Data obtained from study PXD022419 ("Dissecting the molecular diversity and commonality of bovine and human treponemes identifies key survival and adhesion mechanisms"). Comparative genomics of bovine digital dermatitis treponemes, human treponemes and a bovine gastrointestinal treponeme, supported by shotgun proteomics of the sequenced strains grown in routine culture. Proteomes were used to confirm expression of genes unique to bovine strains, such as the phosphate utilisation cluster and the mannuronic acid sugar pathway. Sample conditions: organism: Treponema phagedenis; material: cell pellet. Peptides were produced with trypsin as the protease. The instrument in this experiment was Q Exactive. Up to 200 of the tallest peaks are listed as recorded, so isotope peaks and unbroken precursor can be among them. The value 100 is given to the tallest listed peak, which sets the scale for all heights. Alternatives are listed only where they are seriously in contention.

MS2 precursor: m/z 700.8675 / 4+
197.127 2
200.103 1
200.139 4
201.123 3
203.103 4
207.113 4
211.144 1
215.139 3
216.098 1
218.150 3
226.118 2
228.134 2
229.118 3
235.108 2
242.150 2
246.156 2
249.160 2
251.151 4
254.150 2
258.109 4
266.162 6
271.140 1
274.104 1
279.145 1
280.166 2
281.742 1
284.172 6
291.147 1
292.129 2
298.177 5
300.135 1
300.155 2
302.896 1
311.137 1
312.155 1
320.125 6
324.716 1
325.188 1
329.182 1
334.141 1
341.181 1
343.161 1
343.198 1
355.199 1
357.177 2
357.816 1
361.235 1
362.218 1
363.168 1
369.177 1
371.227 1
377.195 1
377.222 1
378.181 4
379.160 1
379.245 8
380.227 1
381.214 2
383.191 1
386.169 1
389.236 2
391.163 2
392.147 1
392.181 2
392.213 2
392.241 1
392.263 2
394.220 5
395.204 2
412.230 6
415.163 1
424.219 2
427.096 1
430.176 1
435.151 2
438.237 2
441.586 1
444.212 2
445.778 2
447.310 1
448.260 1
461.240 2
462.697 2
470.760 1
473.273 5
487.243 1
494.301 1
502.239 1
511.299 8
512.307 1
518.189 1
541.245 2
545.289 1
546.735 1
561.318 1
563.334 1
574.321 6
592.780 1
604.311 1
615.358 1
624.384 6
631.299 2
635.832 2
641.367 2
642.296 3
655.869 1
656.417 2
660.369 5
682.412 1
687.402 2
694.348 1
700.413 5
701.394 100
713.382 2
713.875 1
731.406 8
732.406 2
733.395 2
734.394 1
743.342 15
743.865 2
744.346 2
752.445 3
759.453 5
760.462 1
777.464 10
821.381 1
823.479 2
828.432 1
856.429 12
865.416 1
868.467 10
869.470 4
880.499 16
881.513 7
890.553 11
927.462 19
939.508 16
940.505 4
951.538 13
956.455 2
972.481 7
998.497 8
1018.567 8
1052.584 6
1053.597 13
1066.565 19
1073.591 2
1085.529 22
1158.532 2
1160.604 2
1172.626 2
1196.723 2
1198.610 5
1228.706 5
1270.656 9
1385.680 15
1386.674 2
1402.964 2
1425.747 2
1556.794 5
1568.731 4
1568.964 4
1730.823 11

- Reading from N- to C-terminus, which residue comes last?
  Lysine (K)

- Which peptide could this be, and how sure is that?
  KHIPSLTLYQSFDGFDAGAQLVQHK
ID confidence: near certain

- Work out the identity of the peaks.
  int AGA 200.103, b2 266.162, int IPS-H2O 280.166, y2 284.172, int IPS 298.177, int FDG 320.125, int FDA 334.141, b3-H2O 361.235, b3-NH3 362.218, int QSF 363.168, int YQS 379.160, b3 379.245, b7-H2O 2+ 380.227, b7 2+ 389.236, int GFDA 391.163, y3-H2O 394.220, y3-NH3 395.204, y3 412.230, y12 3+ 424.219, int DGFD 435.151, b8 2+ 445.778, y4 511.299, int PSLTL 512.307, b5 563.334, y5 624.384, y12 2+ 635.832, y6 752.445, b7-H2O 759.453, b7-H2O M+1 760.462, b7 777.464, y7 823.479, y16-H2O 2+ 865.416, y8 880.499, b8 890.553, y9 951.538, y10 1066.565, y12 1270.656, y13 1385.680, y13 M+1 1386.674, y16-NH3 1730.823

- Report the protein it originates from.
  Response regulator receiver domain protein (TPHV1_10294, A0A0B7GVD0, Treponema phagedenis), residues 101 to 125; number of other genes with the same peptide: 1.

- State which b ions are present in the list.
  b2, b3, b5, b7 and b8.

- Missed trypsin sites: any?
  1, C-terminal to K1.